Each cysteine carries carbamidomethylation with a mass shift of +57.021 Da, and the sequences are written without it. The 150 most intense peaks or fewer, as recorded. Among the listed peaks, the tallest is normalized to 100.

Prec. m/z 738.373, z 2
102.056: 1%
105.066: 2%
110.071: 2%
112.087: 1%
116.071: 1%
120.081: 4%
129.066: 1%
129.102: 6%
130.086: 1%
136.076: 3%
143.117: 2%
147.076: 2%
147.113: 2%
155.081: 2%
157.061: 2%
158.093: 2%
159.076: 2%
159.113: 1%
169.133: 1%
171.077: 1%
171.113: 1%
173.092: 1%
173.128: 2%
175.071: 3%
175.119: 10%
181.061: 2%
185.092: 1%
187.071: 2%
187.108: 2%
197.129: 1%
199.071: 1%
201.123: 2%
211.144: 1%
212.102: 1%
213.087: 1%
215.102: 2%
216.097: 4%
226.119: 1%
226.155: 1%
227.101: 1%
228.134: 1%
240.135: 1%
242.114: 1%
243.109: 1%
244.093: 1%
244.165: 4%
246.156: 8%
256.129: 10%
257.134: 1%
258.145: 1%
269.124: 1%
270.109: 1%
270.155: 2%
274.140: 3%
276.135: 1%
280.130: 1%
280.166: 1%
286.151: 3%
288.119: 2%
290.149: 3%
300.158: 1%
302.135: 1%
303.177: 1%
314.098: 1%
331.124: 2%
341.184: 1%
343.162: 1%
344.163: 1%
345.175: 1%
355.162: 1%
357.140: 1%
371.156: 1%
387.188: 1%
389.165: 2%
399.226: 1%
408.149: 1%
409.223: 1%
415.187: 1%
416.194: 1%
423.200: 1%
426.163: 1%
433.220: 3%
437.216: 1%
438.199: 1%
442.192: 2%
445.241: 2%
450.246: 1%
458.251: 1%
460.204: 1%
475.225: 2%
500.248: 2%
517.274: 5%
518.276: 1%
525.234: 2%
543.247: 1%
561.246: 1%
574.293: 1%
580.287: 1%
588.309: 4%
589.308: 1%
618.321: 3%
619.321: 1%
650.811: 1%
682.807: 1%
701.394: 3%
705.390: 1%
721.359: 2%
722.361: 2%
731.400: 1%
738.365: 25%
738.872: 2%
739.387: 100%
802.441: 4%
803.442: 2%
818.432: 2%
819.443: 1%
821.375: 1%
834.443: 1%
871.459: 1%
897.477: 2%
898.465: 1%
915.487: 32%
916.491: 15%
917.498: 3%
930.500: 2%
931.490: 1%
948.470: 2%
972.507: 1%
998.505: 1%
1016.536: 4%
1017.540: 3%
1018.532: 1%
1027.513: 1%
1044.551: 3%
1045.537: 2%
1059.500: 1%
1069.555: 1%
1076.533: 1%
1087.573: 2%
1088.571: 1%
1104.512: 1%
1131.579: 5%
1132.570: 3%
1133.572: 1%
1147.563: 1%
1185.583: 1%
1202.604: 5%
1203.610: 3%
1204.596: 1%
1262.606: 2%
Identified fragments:
| m/z | ion |
|---|---|
| 175.12 | y1 |
| 246.16 | y2 |
| 475.23 | y4 |
| 588.31 | y5 |
| 701.39 | y6 |
| 802.44 | y7 |
| 930.50 | y8 |
| 1044.55 | y9 |
| 1131.58 | y10 |
| 1202.60 | y11 |
| 175.07 | b2 |
| 274.14 | b3 |
| 345.18 | b4 |
| 158.09 | y1-NH3 |
| 1027.51 | y9-NH3 |
| 1185.58 | y11-NH3 |
| 157.06 | b2-H2O |
| 256.13 | b3-H2O |
| 147.08 | a2 |
| 240.14 | int. SVA-H2O |
| 258.15 | int. SVA |
| 343.16 | int. LND |
| 112.09 | imm R-NH3 |
| 257.13 | b3-H2O 13C |
| 589.31 | y5 13C |
| 803.44 | y7 13C |
| 1203.61 | y11 13C |
Peptide matches: {"SSVASNQTILNDAR": "90%"}
PTMs: none
Molecular formula: C59H102N20O24
Calculated monoisotopic mass: 1474.7376 Da
Protein: Uncharacterized protein (PHATRDRAFT_44797, B7FVP1)
Location: 61-74
Protein's organism: Phaeodactylum tricornutum
Order not shown by the fragments: N11-D12

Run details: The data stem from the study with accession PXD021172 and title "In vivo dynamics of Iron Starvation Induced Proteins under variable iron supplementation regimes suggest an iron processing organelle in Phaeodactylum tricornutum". The specimen is from Phaeodactylum tricornutum. The sample: material: cells. Enzyme: trypsin. Note that the instrument was Q Exactive Plus.